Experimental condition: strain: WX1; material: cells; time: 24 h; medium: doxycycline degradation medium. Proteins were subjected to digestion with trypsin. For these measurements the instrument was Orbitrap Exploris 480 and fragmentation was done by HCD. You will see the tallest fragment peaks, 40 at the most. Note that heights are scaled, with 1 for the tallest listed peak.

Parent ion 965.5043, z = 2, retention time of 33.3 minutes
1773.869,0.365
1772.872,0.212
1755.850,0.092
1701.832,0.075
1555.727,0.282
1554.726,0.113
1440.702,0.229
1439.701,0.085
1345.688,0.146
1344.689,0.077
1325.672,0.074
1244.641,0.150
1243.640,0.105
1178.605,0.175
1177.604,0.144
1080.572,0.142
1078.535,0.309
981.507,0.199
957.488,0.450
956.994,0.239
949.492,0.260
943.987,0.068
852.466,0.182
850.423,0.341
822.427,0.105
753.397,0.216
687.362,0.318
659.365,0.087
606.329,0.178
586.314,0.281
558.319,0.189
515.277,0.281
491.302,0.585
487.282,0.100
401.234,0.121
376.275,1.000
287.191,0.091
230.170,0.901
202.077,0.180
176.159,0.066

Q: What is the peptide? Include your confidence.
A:
* [+229.1629]-GNNATYVEVFDDK[+229.1629] - very high, 99%

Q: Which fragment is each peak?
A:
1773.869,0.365 none
1772.872,0.212 none
1755.850,0.092 none
1701.832,0.075 none
1555.727,0.282 none
1554.726,0.113 b12
1440.702,0.229 none
1439.701,0.085 b11
1345.688,0.146 none
1344.689,0.077 y9
1325.672,0.074 none
1244.641,0.150 y8 isotope
1243.640,0.105 y8
1178.605,0.175 b9 isotope
1177.604,0.144 b9
1080.572,0.142 y7
1078.535,0.309 b8
981.507,0.199 y6
957.488,0.450 p-NH3++ isotope
956.994,0.239 p-NH3++
949.492,0.260 b7
943.987,0.068 none
852.466,0.182 y5
850.423,0.341 b6
822.427,0.105 a6
753.397,0.216 y4
687.362,0.318 b5
659.365,0.087 a5
606.329,0.178 y3
586.314,0.281 b4
558.319,0.189 a4
515.277,0.281 b3
491.302,0.585 y2
487.282,0.100 a3
401.234,0.121 b2
376.275,1.000 y1
287.191,0.091 b1
230.170,0.901 tag ion
202.077,0.180 none
176.159,0.066 none

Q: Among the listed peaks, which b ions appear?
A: b1, b2, b3, b4, b5, b6, b7, b8, b9, b11 and b12.